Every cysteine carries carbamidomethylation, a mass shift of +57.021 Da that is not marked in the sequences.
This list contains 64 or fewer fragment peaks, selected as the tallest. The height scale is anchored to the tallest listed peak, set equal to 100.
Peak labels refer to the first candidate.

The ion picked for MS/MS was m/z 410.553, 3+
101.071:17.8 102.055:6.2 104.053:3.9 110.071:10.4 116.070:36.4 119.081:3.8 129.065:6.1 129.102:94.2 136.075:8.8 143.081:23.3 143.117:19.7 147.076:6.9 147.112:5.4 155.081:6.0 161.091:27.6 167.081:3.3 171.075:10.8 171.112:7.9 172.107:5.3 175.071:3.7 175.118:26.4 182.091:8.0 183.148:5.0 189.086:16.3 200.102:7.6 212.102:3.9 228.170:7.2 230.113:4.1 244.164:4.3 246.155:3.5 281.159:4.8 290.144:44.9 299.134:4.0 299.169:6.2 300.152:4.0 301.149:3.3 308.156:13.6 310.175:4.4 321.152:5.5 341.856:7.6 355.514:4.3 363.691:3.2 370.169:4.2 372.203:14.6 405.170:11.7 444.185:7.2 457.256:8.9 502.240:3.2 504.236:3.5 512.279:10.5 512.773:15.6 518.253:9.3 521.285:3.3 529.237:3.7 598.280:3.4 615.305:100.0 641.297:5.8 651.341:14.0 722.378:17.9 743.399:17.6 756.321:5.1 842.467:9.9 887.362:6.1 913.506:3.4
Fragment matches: 175.12 is y1 | 290.14 is y2 | 405.17 is y3 | 518.25 is y4 | 615.31 is y5 | 308.16 is y5^2 | 743.40 is y6 | 372.20 is y6^2 | 842.47 is y7 | 913.51 is y8 | 457.26 is y8^2 | 521.29 is y9^2 | 189.09 is b2 | 598.28 is y5-NH3 | 363.69 is y6-NH3^2 | 512.28 is y9-H2O^2 | 512.77 is y9-NH3^2 | 171.08 is b2-H2O | 299.13 is b3-H2O | 370.17 is b4-H2O | 299.17 is b6-H2O^2 | 161.09 is a2 | 143.12 is internal AV-CO | 171.11 is internal AV | 172.11 is internal QA-CO | 200.10 is internal QA | 212.10 is internal TQ-H2O | 228.17 is internal VK | 230.11 is internal TQ | 301.15 is internal TQA | 101.07 is immonium Q
Possible sequences:
1. STQAVKPLDDR | high, 99%
Modified residues: none | Elemental formula: C51H88N16O19 | Matched intensity: 57% | Measured neutral mass: 1228.637 Da | Residues the ladder does not order: S1-T2

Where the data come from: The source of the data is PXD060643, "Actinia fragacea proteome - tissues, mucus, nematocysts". The analysed material came from Actinia fragacea. Recorded for this sample: extract: SDT buffer protein extract, trypsin digest. Proteins were proteolysed with trypsin. MS instrument: Q Exactive HF | fragmentation: HCD.